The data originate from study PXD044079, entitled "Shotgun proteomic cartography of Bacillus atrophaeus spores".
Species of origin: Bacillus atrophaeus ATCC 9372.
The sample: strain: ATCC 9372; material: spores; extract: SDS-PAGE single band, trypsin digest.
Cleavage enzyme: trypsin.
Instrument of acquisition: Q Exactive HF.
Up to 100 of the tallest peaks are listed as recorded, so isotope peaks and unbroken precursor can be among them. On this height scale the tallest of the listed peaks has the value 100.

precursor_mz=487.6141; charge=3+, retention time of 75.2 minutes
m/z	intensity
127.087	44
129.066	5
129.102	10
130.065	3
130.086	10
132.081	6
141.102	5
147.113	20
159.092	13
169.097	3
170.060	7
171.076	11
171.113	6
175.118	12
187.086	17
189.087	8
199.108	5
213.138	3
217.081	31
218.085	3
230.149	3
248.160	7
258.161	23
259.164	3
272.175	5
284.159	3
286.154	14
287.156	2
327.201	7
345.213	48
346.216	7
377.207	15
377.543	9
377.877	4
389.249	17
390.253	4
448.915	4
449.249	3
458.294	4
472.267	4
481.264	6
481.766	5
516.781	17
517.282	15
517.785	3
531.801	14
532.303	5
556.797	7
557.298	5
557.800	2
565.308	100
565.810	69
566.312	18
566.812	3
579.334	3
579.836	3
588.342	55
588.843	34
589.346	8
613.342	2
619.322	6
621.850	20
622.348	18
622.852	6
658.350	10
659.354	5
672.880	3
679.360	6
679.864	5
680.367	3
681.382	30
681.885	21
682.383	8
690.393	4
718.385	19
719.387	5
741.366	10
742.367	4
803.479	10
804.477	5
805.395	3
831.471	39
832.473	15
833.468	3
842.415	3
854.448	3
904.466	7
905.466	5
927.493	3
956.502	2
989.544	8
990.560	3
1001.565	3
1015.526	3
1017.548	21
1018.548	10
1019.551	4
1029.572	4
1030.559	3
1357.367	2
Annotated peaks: y1-18 129.102, y1-17 130.086, y1 147.113, imm W 159.092, y2-18 230.149, y2 248.160, a2 258.161, a2 iso1 259.164, b2 286.154, b2 iso1 287.156, y3-18 327.201, y3 345.213, y3 iso1 346.216, y4 458.294, y9(2+) 531.801, y9(2+) iso1 532.303, y10-18(2+) 579.334, y10-18(2+) iso1 579.836, y10(2+) 588.342, y10(2+) iso1 588.843, y10(2+) iso2 589.346, y11(2+) 681.382, y11(2+) iso1 681.885, y11(2+) iso2 682.383, b7 904.466, b7 iso1 905.466
Best match: VWIYRGEVLPTK
Reliability: 99%
Lower-ranked matches: none in contention
Theoretical neutral mass: 1459.8187 Da | Cleavages seen: 8 of 11 | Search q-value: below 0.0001 | Protein: Small ribosomal subunit protein uS3 (rpsC, A0ABM5M3U0) | Protein's organism: Bacillus atrophaeus | Residues the ladder does not order: Y4-E7